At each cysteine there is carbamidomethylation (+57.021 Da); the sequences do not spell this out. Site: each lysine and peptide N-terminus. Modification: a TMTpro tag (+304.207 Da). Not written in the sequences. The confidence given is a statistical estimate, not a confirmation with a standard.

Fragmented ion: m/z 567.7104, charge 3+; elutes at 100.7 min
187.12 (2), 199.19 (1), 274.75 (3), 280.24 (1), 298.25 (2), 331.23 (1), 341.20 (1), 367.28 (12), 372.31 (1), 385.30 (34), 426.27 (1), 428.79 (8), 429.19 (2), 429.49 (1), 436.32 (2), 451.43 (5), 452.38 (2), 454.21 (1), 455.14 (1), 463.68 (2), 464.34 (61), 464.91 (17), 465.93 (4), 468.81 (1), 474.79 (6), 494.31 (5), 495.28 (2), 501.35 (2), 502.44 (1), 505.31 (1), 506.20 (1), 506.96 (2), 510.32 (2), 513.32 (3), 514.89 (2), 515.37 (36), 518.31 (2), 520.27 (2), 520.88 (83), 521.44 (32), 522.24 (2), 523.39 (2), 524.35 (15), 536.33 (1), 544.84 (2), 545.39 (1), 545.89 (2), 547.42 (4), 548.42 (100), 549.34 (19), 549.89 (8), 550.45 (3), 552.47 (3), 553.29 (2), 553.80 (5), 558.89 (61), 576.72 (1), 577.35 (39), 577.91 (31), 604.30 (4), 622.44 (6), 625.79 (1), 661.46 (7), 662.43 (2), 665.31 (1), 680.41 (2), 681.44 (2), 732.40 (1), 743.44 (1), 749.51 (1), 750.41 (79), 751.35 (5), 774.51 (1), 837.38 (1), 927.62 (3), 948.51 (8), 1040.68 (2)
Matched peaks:
274.75: y2 2+
428.79: b5 2+
451.43: y1
452.38: y1 13C
464.34: b6 2+
520.88: b7 2+
548.42: y2
549.34: y2 13C
577.35: b8 2+
661.46: y3
662.43: y3 13C
927.62: b6
First choice: DPLLLAIIPK (prob. 90%)
Modifications: only the fixed ones | Theoretical neutral mass: 1700.1097 Da | Precursor mass error: -0.2 ppm | Intensity explained: 43% | From protein: Exportin-5 (XPO5, Q9HAV4) | Protein's organism: Homo sapiens | Precursor neutral mass: 1700.109 Da | Order not shown by the fragments: D1-L5

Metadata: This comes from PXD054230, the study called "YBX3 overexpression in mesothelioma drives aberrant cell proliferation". Origin (species): Homo sapiens. Digestion of the proteins employed trypsin. Fragmentation by CID; spectra measured on Orbitrap Fusion Lumos. Fragment masses are of low resolution, good to about 0.5 m/z.